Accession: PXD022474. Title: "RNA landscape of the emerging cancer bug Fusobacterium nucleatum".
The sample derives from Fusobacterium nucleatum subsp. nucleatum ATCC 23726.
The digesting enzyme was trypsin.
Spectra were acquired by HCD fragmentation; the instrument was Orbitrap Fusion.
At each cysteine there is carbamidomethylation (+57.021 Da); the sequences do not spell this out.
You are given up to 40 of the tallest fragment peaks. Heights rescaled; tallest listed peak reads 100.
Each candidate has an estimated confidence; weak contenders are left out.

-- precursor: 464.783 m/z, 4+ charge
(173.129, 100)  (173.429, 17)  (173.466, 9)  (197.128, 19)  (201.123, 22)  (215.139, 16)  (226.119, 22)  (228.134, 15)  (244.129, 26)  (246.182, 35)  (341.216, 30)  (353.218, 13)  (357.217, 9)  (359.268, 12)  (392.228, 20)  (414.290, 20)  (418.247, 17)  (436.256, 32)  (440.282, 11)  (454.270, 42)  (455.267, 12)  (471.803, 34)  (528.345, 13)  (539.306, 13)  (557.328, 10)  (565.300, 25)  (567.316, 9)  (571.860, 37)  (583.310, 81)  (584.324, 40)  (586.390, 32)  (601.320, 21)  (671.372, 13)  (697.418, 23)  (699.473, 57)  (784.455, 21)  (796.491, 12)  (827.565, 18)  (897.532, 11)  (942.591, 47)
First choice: ELKTEISIDKINLLVK (99%)
Calculated mass: 1855.1030 Da
Bonds covered: 9 of 15
Protein match: MORN repeat protein (HMPREF0397_0213, D5RAH8)
Residues: 75-90
Measured neutral mass: 1855.103 Da
Order not shown by the fragments: E1-E5, N12-L13, V15-K16
Peak assignments: 246.182: y2 | 359.268: y3 | 586.390: y5 | 699.473: y6 | 827.565: y7 | 414.290: y7^2+ | 942.591: y8 | 471.803: y8^2+ | 528.345: y9^2+ | 571.860: y10^2+ | 601.320: b5 | 353.218: b3-18 | 454.270: b4-18 | 583.310: b5-18 | 215.139: a2 | 173.129: internal-IS-28 | 201.123: internal-IS | 228.134: internal-IN | 244.129: internal-DK | 341.216: internal-INL